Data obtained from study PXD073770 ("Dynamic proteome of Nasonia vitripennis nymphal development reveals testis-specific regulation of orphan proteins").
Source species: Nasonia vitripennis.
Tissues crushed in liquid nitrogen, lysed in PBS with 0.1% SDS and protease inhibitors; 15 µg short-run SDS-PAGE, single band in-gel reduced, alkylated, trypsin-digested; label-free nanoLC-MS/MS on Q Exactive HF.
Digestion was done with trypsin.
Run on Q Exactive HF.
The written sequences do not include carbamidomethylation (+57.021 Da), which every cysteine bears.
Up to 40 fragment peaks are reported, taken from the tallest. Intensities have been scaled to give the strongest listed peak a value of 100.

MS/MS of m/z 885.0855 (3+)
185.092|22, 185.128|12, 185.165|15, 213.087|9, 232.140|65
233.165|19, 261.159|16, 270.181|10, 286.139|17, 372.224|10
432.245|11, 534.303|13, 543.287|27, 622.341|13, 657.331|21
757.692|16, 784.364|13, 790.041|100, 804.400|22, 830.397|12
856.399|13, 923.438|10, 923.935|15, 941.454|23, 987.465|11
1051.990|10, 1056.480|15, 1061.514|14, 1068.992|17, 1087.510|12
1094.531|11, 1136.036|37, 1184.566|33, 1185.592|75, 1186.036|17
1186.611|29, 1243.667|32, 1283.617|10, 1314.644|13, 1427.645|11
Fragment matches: 232.140 = y2 +GR; 543.287 = y5 +PVD; 657.331 = y6 +N; 804.400 = y7 +F; 941.454 = y8 +H; 1056.480 = y9 +D; 1283.617 = y11 +NL; 830.397 = y14²⁺ +FTQ; 923.438 = y15²⁺ +W; 987.465 = y16²⁺ +Q; 1051.990 = y17²⁺ +E; 1087.510 = y18²⁺ +A; 1136.036 = y19²⁺ +P; 1184.566 = y20²⁺ +P; 790.041 = y20³⁺; 286.139 = b3 +AVD; 923.935 = y15²⁺+i
Assignment: AVDPPAEQWFTQNLDHFNPVDGR (firm, 99%)
Cleavages seen: 14 of 22
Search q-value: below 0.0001
Source protein: Serine protease K12H4.7 (A0A7M7QNF4)
Taxon: Nasonia vitripennis
Neutral mass: 2652.235 Da
Residues whose order the peaks leave open: A1-D3, F10-Q12, N13-L14, P19-D21, G22-R23